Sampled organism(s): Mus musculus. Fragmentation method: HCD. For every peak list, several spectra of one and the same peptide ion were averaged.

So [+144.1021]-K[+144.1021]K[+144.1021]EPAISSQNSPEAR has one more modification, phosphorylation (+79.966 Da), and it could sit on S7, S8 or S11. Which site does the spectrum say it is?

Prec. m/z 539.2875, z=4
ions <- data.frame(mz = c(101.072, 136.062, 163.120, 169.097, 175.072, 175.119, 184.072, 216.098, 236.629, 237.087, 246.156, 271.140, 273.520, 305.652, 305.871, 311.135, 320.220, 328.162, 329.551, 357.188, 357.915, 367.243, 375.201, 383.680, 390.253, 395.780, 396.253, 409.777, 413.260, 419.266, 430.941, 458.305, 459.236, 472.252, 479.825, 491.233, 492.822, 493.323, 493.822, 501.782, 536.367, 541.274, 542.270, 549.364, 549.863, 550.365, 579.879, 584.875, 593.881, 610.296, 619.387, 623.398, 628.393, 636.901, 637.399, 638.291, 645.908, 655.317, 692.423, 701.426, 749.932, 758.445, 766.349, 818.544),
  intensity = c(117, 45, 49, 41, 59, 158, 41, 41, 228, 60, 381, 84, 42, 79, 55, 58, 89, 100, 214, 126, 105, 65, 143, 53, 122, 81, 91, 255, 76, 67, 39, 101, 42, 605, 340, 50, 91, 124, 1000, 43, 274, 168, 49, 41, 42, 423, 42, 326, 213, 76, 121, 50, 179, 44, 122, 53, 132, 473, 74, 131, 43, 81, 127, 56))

A fit to b8^2 at 637.399, b9^2 at 701.426 and b10^2 at 758.445 is obtained with S11 and not with S8. Fits S11, not S7: b7^2 at 593.881, b8^2 at 637.399 and b9^2 at 701.426. It is on S11, making the peptide [+144.1021]-K[+144.1021]K[+144.1021]EPAISSQNS[+79.9663]PEAR.

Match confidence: 99%
Peaks accounted for: {"y1": 175.12, "y2": 246.16, "y3": 375.20, "y4": 472.25, "y4^2": 236.63, "b3": 818.54, "b3^2": 409.78, "b3^3": 273.52, "b4^2": 458.31, "b4^3": 305.87, "b5^2": 493.82, "b5^3": 329.55, "b6^2": 550.37, "b6^3": 367.24, "b7^2": 593.88, "b7^3": 396.25, "b8^2": 637.40, "b9^2": 701.43, "b10^2": 758.45, "y3-H2O": 357.19, "y5-H3PO4": 541.27, "y5-H3PO4^2": 271.14, "y6-H3PO4": 655.32, "y6-H3PO4^2": 328.16, "b7-H2O^2": 584.88, "b8-H2O^2": 628.39, "b9-H2O^2": 692.42, "b10-NH3^2": 749.93, "int. PA": 169.10, "int. SS": 175.07, "int. SQ": 216.10, "immonium Q": 101.07, "y5-H3PO4 M+1": 542.27}